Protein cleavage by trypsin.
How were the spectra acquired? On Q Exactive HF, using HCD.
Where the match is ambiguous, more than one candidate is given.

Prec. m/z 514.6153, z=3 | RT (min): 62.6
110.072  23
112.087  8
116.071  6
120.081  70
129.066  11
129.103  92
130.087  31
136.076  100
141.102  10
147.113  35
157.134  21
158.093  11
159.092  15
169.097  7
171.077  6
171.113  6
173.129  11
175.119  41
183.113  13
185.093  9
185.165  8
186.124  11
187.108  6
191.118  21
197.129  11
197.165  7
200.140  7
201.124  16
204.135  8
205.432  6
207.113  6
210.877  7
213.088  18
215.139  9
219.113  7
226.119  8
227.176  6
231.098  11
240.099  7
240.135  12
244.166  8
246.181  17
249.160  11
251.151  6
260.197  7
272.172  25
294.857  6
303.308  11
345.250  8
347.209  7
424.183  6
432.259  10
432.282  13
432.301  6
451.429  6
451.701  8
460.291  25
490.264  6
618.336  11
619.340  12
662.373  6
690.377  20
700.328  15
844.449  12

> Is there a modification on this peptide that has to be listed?
No reportable modification.

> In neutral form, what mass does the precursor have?
Multiplying (m/z − 1.00728) by 3 gives a neutral mass of 1540.824 Da.

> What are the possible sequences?
1. KAFLYEQTESVVK (firm)

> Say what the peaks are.
136.076 imm. Y; 129.103 y1-H2O; 120.081 imm. F; 147.113 y1; 130.087 y1-NH3; 460.291 b4; 246.181 y2; 183.113 b2-NH3; 432.282 y4; 173.129 y3++; 345.250 y3; 200.140 b2; 347.209 b3; 662.373 y6; 432.301 a4

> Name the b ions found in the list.
b2, b3 and b4.

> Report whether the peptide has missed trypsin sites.
The missed-cleavage count is 1, with no cut after K1.